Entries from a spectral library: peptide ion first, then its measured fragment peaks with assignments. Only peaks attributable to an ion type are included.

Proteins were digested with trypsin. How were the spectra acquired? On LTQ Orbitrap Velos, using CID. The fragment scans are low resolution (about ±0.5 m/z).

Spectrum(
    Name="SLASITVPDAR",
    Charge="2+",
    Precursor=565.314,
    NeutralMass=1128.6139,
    ions=[(173.1,0.029,"a2+"),(201.2,0.033,"b2+"),(246.1,0.062,"y2+"),(272.1,0.041,"b3+"),(341.3,0.031,"b4-H2O+"),(359.2,0.039,"b4+"),(454.2,0.338,"b5-H2O+"),(458.3,0.618,"y4+"),(459.2,0.042,"y4+ iso1"),(465.3,0.083,"y9++"),(472.3,0.166,"b5+"),(555.4,0.114,"b6-H2O+"),(556.4,0.251,"precursor-H2O++"),(557.3,0.277,"y5+"),(558.4,0.021,"y5+ iso1"),(573.5,0.023,"b6+"),(654.4,0.286,"b7-H2O+"),(655.4,0.021,"b7-H2O+ iso1"),(658.4,1.000,"y6+"),(659.4,0.113,"y6+ iso1"),(672.4,0.160,"b7+"),(673.4,0.032,"b7+ iso1"),(771.5,0.149,"y7+"),(772.5,0.022,"y7+ iso1"),(858.5,0.145,"y8+"),(859.6,0.033,"y8+ iso1"),(884.4,0.035,"b9+"),(929.6,0.147,"y9+"),(930.6,0.039,"y9+ iso1")]
)
Estimated confidence: secure, 99%

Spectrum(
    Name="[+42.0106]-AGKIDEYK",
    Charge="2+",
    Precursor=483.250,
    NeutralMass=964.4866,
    ions=[(281.1,0.040,"b3-H2O+"),(292.1,0.061,"y2-H2O+"),(299.2,0.060,"b3+"),(310.1,0.587,"y2+"),(394.2,0.056,"b4-H2O+"),(412.3,0.102,"b4+"),(421.2,0.150,"y3-H2O+"),(426.8,0.358,"y7++"),(439.2,0.156,"y3+"),(474.0,1.000,"precursor-H2O++"),(527.3,0.214,"b5+"),(528.3,0.038,"b5+ iso1"),(554.3,0.146,"y4+"),(638.4,0.101,"b6-H2O+"),(656.3,0.455,"b6+"),(657.4,0.065,"b6+ iso1"),(667.4,0.431,"y5+"),(668.4,0.095,"y5+ iso1"),(819.4,0.052,"b7+")]
)
Estimated confidence: secure, 99%

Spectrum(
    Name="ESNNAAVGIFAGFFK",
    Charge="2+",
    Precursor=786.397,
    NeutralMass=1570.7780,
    ions=[(498.3,0.276,"y4+"),(516.2,0.085,"b5+"),(552.3,0.062,"y5-NH3+"),(569.2,0.264,"b6-H2O+ or y5+"),(587.2,0.047,"b6+"),(668.3,0.174,"b7-H2O+"),(686.3,0.126,"b7+"),(716.4,0.370,"y6+"),(717.4,0.082,"y6+ iso1"),(725.4,0.059,"b8-H2O+"),(743.3,0.073,"b8+"),(777.2,0.093,"precursor-H2O++"),(829.5,0.105,"y7+"),(830.5,0.048,"y7+ iso1"),(838.4,0.068,"b9-H2O+"),(839.4,0.084,"b9-NH3+"),(840.5,0.037,"b9-NH3+ iso1"),(856.5,0.089,"b9+"),(857.4,0.038,"b9+ iso1"),(886.5,1.000,"y8+"),(887.5,0.337,"y8+ iso1"),(985.6,0.490,"y9+"),(986.6,0.208,"y9+ iso1"),(1056.6,0.491,"y10+"),(1127.8,0.080,"y11+"),(1278.7,0.039,"b13+")]
)
Estimated confidence: secure, 99%